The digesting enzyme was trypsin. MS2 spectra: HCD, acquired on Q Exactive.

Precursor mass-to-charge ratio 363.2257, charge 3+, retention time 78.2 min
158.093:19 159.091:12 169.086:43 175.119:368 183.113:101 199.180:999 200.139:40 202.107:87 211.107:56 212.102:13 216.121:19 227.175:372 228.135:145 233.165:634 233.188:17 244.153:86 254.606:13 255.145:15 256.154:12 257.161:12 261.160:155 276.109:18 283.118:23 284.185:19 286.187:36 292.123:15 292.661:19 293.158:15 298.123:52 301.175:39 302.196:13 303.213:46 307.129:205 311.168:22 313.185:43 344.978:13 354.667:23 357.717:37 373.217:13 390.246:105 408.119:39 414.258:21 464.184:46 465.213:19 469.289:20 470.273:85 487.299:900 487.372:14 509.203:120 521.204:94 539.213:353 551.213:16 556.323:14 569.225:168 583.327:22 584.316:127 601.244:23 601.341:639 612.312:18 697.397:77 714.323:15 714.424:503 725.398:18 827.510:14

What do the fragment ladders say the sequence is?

The uncharged mass of the precursor at m/z 363.2257 (3+) is 1086.655 Da.

Start at 19.018 (water plus a proton) and follow the y series from the C-terminus:
y1 175.119: +156.101 = R
y2 303.213: +128.094 = K
y3 390.246: +87.033 = S
y4 487.299: +97.053 = P
y5 601.341: +114.042 = N
y6 714.424: +113.083 = L/I
y7 827.510: +113.086 = L/I
What remains between the final y ion and the whole peptide (MH+)? 260.15 = a gap, perhaps F + L/I

What the steps support is (260.15 Da)LLNPSKR; they leave the rest open. L stands for leucine or isoleucine, which have the same mass.

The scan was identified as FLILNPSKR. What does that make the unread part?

- FL: calculated 260.152, observed 260.15
The whole peptide comes to 1086.655 Da, against 1086.655 measured.

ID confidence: high
Explained peaks:
* 175.119 = y1
* 303.213 = y2
* 390.246 = y3
* 487.299 = y4
* 244.153 = y4 2+
* 601.341 = y5
* 301.175 = y5 2+
* 714.424 = y6
* 357.717 = y6 2+
* 827.510 = y7
* 414.258 = y7 2+
* 261.160 = b2
* 158.093 = y1-NH3
* 286.187 = y2-NH3
* 373.217 = y3-NH3
* 469.289 = y4-H2O
* 470.273 = y4-NH3
* 583.327 = y5-H2O
* 584.316 = y5-NH3
* 292.661 = y5-NH3 2+
* 697.397 = y6-NH3
* 233.165 = a2
* 199.180 = internal-LI-CO
* 200.139 = internal-LN-CO
* 212.102 = internal-NP
* 227.175 = internal-LI
* 228.135 = internal-LN
* 313.185 = internal-PSK